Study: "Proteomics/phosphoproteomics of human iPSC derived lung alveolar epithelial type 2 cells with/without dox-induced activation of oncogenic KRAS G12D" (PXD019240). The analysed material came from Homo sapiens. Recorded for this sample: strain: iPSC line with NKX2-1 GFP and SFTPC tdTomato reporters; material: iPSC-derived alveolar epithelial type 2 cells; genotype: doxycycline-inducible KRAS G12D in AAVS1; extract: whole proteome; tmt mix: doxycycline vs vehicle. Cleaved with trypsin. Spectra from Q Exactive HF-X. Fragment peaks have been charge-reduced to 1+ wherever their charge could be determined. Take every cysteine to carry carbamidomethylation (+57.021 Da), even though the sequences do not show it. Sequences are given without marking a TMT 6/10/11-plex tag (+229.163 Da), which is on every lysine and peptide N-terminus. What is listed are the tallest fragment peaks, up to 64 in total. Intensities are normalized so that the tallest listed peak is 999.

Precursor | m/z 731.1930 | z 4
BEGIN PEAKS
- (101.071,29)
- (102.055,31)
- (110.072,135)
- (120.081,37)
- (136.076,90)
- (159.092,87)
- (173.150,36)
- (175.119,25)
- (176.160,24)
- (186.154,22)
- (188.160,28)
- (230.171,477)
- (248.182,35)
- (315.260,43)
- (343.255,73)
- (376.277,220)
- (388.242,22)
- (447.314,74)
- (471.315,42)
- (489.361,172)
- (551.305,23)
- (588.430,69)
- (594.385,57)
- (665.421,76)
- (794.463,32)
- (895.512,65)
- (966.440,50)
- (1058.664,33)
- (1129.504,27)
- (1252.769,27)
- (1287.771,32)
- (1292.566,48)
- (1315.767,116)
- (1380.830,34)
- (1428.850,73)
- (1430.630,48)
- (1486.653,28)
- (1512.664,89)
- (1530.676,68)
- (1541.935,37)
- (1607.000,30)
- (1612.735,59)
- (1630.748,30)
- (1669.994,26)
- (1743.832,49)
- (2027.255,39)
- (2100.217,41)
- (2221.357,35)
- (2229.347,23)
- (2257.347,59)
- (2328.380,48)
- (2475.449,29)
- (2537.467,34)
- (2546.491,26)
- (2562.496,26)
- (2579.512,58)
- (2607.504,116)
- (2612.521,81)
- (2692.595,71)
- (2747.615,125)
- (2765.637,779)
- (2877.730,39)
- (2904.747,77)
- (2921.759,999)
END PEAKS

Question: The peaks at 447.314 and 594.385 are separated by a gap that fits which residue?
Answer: The peaks are 147.071 apart, matching phenylalanine (F) with residue mass 147.068.

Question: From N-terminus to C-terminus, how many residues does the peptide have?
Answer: Length: 17 residues.

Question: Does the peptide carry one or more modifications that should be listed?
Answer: None.

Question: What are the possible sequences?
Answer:
#1 LQTEKQELLQKTEAFAK (confidence 99%)

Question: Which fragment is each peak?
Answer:
2921.759,p
230.171,whole tag
376.277,y1
1315.767,b7
665.421,y4
447.314,y2
343.255,b1
1428.850,b8
895.512,y6
2257.347,b13
2579.512,y16
594.385,y3
2328.380,b14
315.260,a1
471.315,b2
2027.255,b11
120.081,Imm-F
1541.935,b9
2221.357,y13
1380.830,y8
1058.664,b5
1287.771,a7
794.463,y5
102.055,Imm-E
1607.000,y10
101.071,Imm-Q
2475.449,b15
1252.769,y7
1669.994,b10
2546.491,b16
2562.496,y16-NH3
2229.347,a13

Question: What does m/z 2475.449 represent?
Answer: The ion observed at m/z 2475.449 is b15. It represents the first 15 residues (LQTEKQELLQKTEAF), charge 1+.

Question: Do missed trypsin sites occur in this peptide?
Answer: Yes: after K5 and K11 (2 in all).

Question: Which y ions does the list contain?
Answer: y1, y2, y3, y4, y5, y6, y7, y8, y10, y13 and y16.